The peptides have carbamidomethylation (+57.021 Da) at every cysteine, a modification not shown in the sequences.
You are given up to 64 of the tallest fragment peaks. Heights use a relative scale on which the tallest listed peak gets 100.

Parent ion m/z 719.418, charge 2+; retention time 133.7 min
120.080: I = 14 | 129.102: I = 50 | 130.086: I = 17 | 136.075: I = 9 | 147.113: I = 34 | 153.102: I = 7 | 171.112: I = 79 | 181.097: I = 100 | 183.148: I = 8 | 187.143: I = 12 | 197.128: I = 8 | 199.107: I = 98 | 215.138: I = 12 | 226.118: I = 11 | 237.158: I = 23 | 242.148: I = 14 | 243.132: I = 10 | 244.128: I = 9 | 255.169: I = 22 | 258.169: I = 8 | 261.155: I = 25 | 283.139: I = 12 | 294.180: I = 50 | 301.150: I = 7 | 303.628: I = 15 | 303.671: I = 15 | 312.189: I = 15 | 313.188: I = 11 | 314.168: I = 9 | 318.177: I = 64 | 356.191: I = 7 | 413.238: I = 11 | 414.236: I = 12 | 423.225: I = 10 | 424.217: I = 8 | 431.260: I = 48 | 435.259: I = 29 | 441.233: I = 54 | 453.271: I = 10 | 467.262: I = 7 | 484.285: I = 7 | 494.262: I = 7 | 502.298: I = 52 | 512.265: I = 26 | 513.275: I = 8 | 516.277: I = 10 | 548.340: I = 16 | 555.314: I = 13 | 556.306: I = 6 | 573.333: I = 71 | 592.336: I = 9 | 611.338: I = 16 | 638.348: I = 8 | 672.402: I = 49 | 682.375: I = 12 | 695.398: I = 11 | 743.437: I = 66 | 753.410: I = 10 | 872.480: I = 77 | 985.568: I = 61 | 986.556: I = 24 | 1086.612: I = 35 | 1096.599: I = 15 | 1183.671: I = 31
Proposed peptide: (+27.99)-ILPTLEAVAALGNK (85%)
Modifications: formylation on the N-terminus; Residues the ladder does not order: I1-L2
Matched peaks: 129.10 (y1-H2O), 130.09 (y1-NH3), 147.11 (y1), 171.11 (int. AV), 181.10 (int. PT-H2O), 187.14 (int. TL-CO), 197.13 (int. TL-H2O), 199.11 (int. PT), 215.14 (int. TL), 237.16 (b2-H2O), 242.15 (int. AVA), 243.13 (int. LE), 244.13 (y2-NH3), 255.17 (b2), 261.16 (y2), 294.18 (int. LPT-H2O), 301.15 (y3-NH3), 312.19 (int. LPT), 313.19 (int. AVAA), 314.17 (int. LEA), 318.18 (y3), 356.19 (int. ALGN), 413.24 (int. LEAV), 414.24 (y4-NH3), 431.26 (y4), 435.26 (b4-H2O), 441.23 (int. PTLE), 453.27 (b4), 484.29 (y10-H2O++), 502.30 (y5), 548.34 (b5-H2O), 556.31 (y6-NH3), 573.33 (y6), 592.34 (y12++), 611.34 (int. PTLEAV), 672.40 (y7), 695.40 (b6), 743.44 (y8), 872.48 (y9), 985.57 (y10), 1086.61 (y11), 1183.67 (y12)

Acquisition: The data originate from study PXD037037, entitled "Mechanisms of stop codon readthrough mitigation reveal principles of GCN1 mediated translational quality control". Species in the dataset: Caenorhabditis elegans and Homo sapiens. Digestion of the proteins employed trypsin. Tandem mass spectra were obtained on Q Exactive HF by means of HCD fragmentation.